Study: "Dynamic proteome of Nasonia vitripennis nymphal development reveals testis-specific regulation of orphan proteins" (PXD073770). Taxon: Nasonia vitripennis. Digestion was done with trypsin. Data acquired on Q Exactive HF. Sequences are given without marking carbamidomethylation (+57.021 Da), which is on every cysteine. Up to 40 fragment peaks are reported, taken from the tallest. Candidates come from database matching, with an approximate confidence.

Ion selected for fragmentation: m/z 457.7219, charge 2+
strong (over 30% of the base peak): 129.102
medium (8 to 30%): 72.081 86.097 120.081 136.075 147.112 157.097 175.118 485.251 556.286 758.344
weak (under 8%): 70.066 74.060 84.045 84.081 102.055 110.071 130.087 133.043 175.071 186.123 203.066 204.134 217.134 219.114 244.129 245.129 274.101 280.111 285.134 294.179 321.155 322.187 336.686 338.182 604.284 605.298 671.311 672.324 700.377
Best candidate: GVSDAFYR - 99%
PTMs: none | Theoretical neutral mass: 913.4294 Da | Mass error: -0.1 ppm | Share of listed intensity explained: 72% | Bond coverage: 6 of 7 | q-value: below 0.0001 | From protein: Eukaryotic translation initiation factor 5 (A0A7M7QHD9) | Residues: 9-16 | Organism: Nasonia vitripennis | Observed mass: 913.429 Da | Order not shown by the fragments: G1-V2
Assignments: y1 at 175.12, y2 at 338.18, y3 at 485.25, y4 at 556.29, y5 at 671.31, y6 at 758.34, b2 at 157.10, b3 at 244.13, y2-NH3 at 321.16, a2 at 129.10, int. SD-CO at 175.07, int. SD at 203.07, int. AF at 219.11, int. SDA at 274.10, immonium V at 72.08, immonium F at 120.08, immonium Y at 136.08